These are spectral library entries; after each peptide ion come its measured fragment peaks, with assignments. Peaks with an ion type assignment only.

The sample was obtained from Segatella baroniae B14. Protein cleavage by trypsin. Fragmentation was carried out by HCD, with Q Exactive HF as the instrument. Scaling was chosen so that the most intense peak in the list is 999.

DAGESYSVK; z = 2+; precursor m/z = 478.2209
72.081   99 <V immonium>
84.045   77 <E-H2O immonium>
84.081   145 <K-NH3 immonium>
88.040   81 <a1>
101.071   13 <AG-CO internal>
102.055   100 <E immonium>
129.066   42 <AG internal>
129.102   214 <y1-H2O>
130.086   71 <y1-NH3>
136.076   93 <Y immonium>
147.113   136 <y1>
159.077   999 <a2>
169.061   31 <b2-H2O>
187.071   420 <b2>
199.072   19 <ES-H2O internal>
217.081   13 <ES internal>
223.108   20 <SY-CO internal>
226.083   16 <b3-H2O>
244.093   85 <b3>
246.182   68 <y2>
251.103   20 <SY internal>
274.103   29 <GES internal>
320.126   30 <SYS-H2O internal>
333.214   133 <y3>
338.136   32 <SYS internal>
496.276   61 <y4>
565.297   16 <y5-H2O>
583.309   245 <y5>
694.346   22 <y6-H2O>
712.351   74 <y6>
751.361   44 <y7-H2O>
769.373   439 <y7>
Reliability: firm